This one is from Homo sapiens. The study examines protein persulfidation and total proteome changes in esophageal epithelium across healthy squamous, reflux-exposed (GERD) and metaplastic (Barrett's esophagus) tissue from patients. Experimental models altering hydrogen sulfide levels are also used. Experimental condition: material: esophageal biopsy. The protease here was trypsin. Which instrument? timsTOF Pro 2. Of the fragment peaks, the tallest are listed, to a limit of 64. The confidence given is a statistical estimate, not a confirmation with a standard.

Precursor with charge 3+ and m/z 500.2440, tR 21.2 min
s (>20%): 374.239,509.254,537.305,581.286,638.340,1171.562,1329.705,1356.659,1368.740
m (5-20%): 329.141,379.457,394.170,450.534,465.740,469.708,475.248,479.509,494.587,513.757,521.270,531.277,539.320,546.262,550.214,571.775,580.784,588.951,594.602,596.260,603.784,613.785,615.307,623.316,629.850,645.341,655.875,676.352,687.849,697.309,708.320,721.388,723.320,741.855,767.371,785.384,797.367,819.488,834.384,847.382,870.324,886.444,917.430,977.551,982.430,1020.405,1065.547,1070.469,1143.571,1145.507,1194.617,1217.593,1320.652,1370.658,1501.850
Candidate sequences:
- QKPGDSTM[+15.9949]TYLNK | 99%
Calculated mass: 1497.7133 Da
Explained intensity: 20%
Cleavages seen: 7 of 12
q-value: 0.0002
Ions assigned:
y4: 537.31
y3: 374.24
y5: 638.34
y12: 1370.66
y6: 785.38
y10: 1145.51
y7: 886.44
b7-NH3: 697.31
y6-H2O: 767.37
y9-H2O: 1070.47
y6-CH4SO: 721.39
b6-NH3: 596.26